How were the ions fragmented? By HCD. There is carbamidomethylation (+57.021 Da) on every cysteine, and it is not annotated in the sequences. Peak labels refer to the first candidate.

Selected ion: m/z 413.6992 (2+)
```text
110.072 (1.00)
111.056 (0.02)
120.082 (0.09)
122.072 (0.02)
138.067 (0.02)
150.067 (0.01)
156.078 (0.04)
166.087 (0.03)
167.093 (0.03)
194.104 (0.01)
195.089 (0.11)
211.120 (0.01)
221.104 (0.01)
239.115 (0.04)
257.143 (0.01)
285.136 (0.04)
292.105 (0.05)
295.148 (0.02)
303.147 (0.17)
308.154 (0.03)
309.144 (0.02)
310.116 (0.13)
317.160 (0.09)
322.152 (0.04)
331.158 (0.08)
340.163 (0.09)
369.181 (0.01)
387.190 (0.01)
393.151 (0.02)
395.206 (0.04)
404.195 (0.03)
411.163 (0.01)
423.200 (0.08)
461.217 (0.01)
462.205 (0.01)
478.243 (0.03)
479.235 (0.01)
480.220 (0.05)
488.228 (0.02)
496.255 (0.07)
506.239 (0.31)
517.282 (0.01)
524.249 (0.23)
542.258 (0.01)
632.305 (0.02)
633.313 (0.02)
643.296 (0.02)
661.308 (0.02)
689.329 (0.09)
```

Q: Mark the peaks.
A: [(166.087, "y1+ +F"), (303.147, "y2+ +H"), (404.195, "y3+ +T"), (517.282, "y4+ +L"), (632.305, "y5+ +D"), (689.329, "y6+ +G"), (195.089, "b2+ +HG"), (310.116, "b3+ +D"), (423.200, "b4+ +L"), (524.249, "b5+ +T"), (661.308, "b6+ +H"), (331.158, "b6++"), (285.136, "y2-H2O+"), (292.105, "b3-H2O+"), (506.239, "b5-H2O+"), (643.296, "b6-H2O+"), (322.152, "b6-H2O++"), (167.093, "a2+"), (395.206, "a4+"), (496.255, "a5+"), (633.313, "a6+"), (211.120, "TH-CO internal"), (221.104, "TH-H2O internal"), (239.115, "TH internal"), (387.190, "GDLT internal"), (110.072, "immonium H"), (120.082, "immonium F")]

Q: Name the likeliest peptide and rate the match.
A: HGDLTHF
How sure: almost certain, 99%

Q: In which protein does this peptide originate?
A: BLOC-1-related complex subunit 6 (BORCS6, Q96GS4), residues 210 to 216.

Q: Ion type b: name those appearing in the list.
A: b2, b3, b4, b5 and b6.

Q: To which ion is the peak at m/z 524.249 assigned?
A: m/z 524.249: b5+, the first 5 residues (HGDLT), charge 1+.